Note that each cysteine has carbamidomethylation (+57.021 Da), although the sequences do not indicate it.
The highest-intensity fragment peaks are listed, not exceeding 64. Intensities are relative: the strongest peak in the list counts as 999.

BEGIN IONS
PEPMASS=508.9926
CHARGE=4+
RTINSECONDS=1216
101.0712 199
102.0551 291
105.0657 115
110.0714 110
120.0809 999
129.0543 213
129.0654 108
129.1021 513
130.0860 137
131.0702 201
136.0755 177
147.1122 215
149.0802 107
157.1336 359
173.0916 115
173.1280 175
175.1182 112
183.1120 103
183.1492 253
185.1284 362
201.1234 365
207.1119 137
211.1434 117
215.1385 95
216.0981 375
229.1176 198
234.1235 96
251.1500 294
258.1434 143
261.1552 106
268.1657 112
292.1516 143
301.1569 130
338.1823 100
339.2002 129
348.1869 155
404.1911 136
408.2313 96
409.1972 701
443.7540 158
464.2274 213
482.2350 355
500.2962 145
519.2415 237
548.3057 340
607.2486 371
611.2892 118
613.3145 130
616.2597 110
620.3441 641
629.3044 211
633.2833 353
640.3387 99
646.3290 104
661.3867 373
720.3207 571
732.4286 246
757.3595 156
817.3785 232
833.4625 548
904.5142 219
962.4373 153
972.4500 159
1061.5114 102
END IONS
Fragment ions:
mz,ion
147.1122,y1 +K
519.2415,y4 +DQE
633.2833,y5 +N
720.3207,y6 +S
962.4373,y8 +EL
1061.5114,y9 +V
251.1500,b2 +IH
338.1823,b3 +S
482.2350,b5 +GS
629.3044,b6 +F
757.3595,b7 +Q
972.4500,b9 +SQ
129.1021,y1-H2O
130.0860,y1-NH3
258.1434,y2-H2O
616.2597,y5-NH3
464.2274,b5-H2O
611.2892,b6-H2O
101.0712,imm Q
102.0551,imm E
110.0714,imm H
120.0809,imm F
Peptide call: IHSGSFQSQVELSNDQEK (prob. 0.99)
Mods: none | Matched intensity: 39% | Protein: Apolipoprotein B-100 (APOB, P04114) | Location: 3639-3656 | Organism: Homo sapiens | Precursor neutral mass: 2031.941 Da | Stretches of unproven order: I1-H2, G4-S5, S8-Q9, E11-L12, D15-E17

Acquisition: Sample origin: Homo sapiens. Recorded for this sample: material: high density lipoprotein (HDL) particles; clinical group: healthy control; fraction: SCX salt step 20 mM; method: 2D SCX/RP LC-MS/MS, Q Exactive. Protease for the digest: trypsin. The experiment used HCD for fragmentation.